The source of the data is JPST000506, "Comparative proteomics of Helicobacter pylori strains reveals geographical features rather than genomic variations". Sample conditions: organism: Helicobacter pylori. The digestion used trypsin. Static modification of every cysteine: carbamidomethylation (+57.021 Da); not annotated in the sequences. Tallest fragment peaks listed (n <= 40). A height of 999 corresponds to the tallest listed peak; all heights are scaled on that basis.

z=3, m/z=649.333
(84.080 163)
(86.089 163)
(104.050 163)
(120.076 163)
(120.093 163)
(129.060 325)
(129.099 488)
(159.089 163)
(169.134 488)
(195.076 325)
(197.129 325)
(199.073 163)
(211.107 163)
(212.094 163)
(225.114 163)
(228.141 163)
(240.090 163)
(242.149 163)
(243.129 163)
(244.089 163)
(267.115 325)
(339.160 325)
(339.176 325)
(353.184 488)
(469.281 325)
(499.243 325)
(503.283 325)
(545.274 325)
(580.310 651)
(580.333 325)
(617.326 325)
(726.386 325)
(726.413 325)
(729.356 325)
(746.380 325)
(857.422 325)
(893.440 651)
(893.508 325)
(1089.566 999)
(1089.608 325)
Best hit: EQLQVQMPVFENELNK
Match probability: 90%
Mods: none; Matched intensity: 57%; Cleavages seen: 7 of 15; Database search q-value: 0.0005; From protein: ATP F0F1 synthase subunit B (F7218_06280, A0A1Q2QKE5); Location: 121-136; Taxon: Helicobacter pylori; Precursor neutral mass: 1944.977 Da
Peaks accounted for: 503.283 is y4 | 617.326 is y5 | 746.380 is y6 | 893.440 is y7 | 1089.566 is y9 | 545.274 is y9^2 | 499.243 is b4 | 726.386 is b6 | 857.422 is b7 | 729.356 is y6-17 | 353.184 is b3-18 | 580.310 is b5-18 | 169.134 is PV-28 internal | 197.129 is PV internal | 242.149 is QL internal | 469.281 is QLQV internal | 84.080 is K-17 immonium | 104.050 is M immonium